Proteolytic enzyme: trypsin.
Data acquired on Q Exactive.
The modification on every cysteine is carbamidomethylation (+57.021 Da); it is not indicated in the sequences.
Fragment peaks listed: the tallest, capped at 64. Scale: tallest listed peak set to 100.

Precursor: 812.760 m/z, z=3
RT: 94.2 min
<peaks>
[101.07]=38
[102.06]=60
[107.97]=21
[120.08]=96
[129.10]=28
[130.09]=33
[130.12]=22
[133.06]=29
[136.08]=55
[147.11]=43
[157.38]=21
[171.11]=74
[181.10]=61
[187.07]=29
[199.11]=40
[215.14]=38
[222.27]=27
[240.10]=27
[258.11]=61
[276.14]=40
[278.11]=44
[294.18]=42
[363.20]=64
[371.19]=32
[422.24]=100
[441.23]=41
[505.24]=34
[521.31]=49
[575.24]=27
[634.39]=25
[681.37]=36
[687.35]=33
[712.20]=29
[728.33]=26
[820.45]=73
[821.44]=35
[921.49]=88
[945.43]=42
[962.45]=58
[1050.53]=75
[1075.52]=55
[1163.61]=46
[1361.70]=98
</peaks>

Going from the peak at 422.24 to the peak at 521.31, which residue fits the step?
Between the peaks lies a gap of 99.07, matching valine (V), for which the residue mass is 99.07.

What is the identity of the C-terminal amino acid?
Lysine (K).

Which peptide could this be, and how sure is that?
YGGINSIQEIPTLETGEIVFQK (prob. 0.99)

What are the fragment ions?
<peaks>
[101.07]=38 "immonium Q"
[102.06]=60 "immonium E"
[107.97]=21 "?"
[120.08]=96 "immonium F"
[129.10]=28 "y(1)-H2O"
[130.09]=33 "y(1)-NH3"
[130.12]=22 "?"
[133.06]=29 "?"
[136.08]=55 "immonium Y"
[147.11]=43 "y(1)"
[157.38]=21 "?"
[171.11]=74 "GI internal"
[181.10]=61 "PT-H2O internal"
[187.07]=29 "GE internal"
[199.11]=40 "PT internal"
[215.14]=38 "TL internal"
[222.27]=27 "?"
[240.10]=27 "QE-H2O internal"
[258.11]=61 "QE internal"
[276.14]=40 "?"
[278.11]=44 "b(3)"
[294.18]=42 "?"
[363.20]=64 "?"
[371.19]=32 "IQE internal"
[422.24]=100 "y(3)"
[441.23]=41 "EIPT internal"
[505.24]=34 "b(5)"
[521.31]=49 "y(4)"
[575.24]=27 "b(6)-NH3"
[634.39]=25 "y(5)"
[681.37]=36 "y(12)^2"
[687.35]=33 "b(7)-H2O"
[712.20]=29 "?"
[728.33]=26 "?"
[820.45]=73 "y(7)"
[821.44]=35 "?"
[921.49]=88 "y(8)"
[945.43]=42 "b(9)-NH3"
[962.45]=58 "b(9)"
[1050.53]=75 "y(9)"
[1075.52]=55 "b(10)"
[1163.61]=46 "y(10)"
[1361.70]=98 "y(12)"
</peaks>

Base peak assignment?
Identity of m/z 422.24: y(3) - the last 3 residues (FQK), charge 1+.

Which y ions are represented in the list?
y1, y3, y4, y5, y7, y8, y9, y10 and y12.

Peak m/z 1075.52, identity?
The ion b(10) gives the peak at m/z 1075.52; it corresponds to the first 10 residues (YGGINSIQEI), charge 1+.

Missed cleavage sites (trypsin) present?
None were missed.